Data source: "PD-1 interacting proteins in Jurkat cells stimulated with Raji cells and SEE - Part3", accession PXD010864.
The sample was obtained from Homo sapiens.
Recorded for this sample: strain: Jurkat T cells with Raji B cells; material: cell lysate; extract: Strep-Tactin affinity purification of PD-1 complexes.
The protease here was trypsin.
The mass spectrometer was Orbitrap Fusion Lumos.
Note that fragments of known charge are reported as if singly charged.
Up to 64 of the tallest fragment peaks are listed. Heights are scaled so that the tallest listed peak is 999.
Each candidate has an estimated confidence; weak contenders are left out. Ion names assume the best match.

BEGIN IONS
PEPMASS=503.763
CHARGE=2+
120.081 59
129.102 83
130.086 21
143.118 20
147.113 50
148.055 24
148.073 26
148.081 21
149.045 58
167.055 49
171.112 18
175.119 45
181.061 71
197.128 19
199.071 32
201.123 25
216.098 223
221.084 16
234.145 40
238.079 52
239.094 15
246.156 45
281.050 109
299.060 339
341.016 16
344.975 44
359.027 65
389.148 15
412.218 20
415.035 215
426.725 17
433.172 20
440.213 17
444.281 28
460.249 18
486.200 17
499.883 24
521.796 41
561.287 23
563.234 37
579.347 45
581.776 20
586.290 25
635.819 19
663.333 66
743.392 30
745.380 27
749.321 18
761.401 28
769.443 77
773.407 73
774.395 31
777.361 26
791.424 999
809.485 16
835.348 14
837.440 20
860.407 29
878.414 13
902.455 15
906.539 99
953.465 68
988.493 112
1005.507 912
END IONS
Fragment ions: 147.113 y1 +K | 234.145 y2 +S | 444.281 y4 +PI | 791.424 y7 +PD[Cation:Na]L | 460.249 y8++ +Q | 216.098 b2 +SQ | 860.407 b8 | 129.102 y1-H2O | 130.086 y1-NH3 | 773.407 y7-H2O | 774.395 y7-NH3 | 902.455 y8-NH3 | 199.071 b2-NH3
First choice: SQPDLPISK, carrying a sodium ion in place of a proton (+21.982 Da) at an undetermined site
Confidence in the match: very likely, 90%
Source protein: Lymphocyte-specific protein 1 (LSP1, P33241) | Protein positions: 218-226 | Protein's organism: Homo sapiens | Observed mass: 1005.511 Da